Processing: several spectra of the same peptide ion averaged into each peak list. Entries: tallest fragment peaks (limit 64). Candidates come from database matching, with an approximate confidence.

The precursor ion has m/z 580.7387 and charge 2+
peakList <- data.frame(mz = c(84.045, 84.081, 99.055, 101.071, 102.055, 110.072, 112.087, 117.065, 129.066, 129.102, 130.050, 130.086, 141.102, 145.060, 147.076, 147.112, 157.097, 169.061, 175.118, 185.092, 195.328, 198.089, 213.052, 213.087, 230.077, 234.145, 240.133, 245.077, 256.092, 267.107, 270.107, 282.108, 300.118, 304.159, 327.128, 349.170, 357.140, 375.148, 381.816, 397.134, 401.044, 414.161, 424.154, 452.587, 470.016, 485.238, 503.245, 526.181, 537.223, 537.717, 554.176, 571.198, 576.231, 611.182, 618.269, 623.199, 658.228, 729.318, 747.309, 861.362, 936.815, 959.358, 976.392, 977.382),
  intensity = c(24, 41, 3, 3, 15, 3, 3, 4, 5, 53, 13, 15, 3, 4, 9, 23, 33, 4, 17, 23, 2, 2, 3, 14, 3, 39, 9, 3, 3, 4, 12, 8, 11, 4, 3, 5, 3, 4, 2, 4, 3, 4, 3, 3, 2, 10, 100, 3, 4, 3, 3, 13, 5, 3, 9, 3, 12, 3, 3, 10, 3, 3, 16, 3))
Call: SPDNEDPGDSK (0.99)
PTMs: none
Calculated monoisotopic mass: 1159.4629 Da
Bonds covered: 9 of 10
From protein: Golgi phosphoprotein 3-like (Golph3l, Q8R088)
Protein's organism: Mus musculus
Order taken from the database: P7-G8
Identified fragments: 503.25 is y5; 129.10 is y1-H2O; 84.08 is K-NH3 immonium; 234.15 is y2; 157.10 is a2; 84.05 is E-H2O immonium; 147.11 is y1; 185.09 is b2; 976.39 is y9; 130.09 is y1-NH3; 102.06 is E immonium; 213.09 is internal PD; 571.20 is internal PDNED; 270.11 is internal DPG; 658.23 is b6; 300.12 is b3; 485.24 is y5-H2O; 861.36 is y8; 618.27 is y6; 282.11 is b3-H2O; 349.17 is y3; 414.16 is b4; 537.22 is y10++; 397.13 is b4-NH3; 747.31 is y7; 537.72 is y10++ isotope; 977.38 is y9 isotope; 526.18 is b5-NH3; 245.08 is internal ED; 230.08 is internal DN; 357.14 is internal PGDS; 327.13 is internal PDN; 959.36 is y9-NH3

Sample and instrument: Source organism: Mus musculus. Note that fragmentation was by HCD.